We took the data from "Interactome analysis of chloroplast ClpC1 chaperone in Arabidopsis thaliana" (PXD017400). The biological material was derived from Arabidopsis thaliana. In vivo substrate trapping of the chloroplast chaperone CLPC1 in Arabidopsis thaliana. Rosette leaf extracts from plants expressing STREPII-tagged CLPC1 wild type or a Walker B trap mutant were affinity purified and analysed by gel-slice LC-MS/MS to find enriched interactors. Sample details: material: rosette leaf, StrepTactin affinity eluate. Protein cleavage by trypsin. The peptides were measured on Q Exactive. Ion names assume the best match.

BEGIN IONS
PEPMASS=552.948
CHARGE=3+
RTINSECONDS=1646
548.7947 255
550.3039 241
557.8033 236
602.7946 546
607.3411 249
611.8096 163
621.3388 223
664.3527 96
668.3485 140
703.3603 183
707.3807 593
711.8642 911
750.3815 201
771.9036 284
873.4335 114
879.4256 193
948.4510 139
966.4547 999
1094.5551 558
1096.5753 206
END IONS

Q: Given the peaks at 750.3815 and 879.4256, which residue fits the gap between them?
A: The observed gap, 129.0441, agrees with the residue mass of glutamate (E), 129.0426.

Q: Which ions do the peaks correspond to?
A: y5 (550.3039), y6 +A (621.3388), y7 +E (750.3815), y8 +E (879.4256), y9 +S (966.4547), y10 +K (1094.5551), y11++ +Q (611.8096), y12++ +L (668.3485), y13++ +S (711.8642), y9-H2O (948.4510), y13-NH3++ (703.3603)

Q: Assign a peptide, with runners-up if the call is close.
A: SFSLQKSEEAFNAAK
Certainty: high
Other contenders: nothing close

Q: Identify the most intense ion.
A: The identity of the m/z 966.4547 peak is y9: the last 9 residues (SEEAFNAAK), charge 1+.

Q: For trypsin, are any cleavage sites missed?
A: The missed-cleavage count is 1, with no cut after K6.